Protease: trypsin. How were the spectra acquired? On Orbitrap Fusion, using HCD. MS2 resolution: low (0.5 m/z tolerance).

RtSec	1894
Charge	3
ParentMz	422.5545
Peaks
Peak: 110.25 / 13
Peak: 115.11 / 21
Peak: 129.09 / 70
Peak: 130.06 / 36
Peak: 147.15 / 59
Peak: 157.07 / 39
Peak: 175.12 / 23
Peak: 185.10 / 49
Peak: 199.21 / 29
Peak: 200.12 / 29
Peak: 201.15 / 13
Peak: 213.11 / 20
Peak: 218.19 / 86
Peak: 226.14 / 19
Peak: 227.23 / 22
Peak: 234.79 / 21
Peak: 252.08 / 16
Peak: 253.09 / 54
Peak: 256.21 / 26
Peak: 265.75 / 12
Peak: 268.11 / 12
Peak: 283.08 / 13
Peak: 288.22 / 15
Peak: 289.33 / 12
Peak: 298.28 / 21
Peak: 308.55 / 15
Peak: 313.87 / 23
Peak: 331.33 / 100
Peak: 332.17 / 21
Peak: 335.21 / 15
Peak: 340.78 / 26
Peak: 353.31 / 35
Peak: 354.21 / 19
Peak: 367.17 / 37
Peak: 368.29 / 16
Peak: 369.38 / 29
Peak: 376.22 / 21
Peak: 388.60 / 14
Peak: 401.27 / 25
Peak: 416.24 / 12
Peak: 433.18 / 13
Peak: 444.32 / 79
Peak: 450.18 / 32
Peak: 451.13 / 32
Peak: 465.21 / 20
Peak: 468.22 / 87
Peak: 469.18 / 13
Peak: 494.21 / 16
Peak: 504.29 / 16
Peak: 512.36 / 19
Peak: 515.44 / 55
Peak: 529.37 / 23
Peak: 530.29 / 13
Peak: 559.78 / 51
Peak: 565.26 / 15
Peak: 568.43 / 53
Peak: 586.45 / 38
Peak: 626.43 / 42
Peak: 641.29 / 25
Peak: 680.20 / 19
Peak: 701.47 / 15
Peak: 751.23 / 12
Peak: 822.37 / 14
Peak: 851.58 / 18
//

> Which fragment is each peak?
y1 +K: 147.15
y2 +A: 218.19
y3 +L: 331.33
y4 +L: 444.32
y5 +A: 515.44
y6 +A: 586.45
y7 +D: 701.47
b3 +TNH: 353.31
b4^2+ +D: 234.79
b5 +P: 565.26
b6^2+ +D: 340.78
b7^2+ +A: 376.22
b8 +A: 822.37
y1-H2O: 129.09
b3-H2O: 335.21
b4-H2O: 450.18
b4 or b9^2+: 468.22

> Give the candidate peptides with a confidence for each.
TNHDPDAALLAK
Estimated confidence: 99%
Could also be: none

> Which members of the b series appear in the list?
b3, b4, b5, b6, b7 and b8.

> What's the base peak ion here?
m/z 331.33 = y3; the last 3 residues (LAK), charge 1+.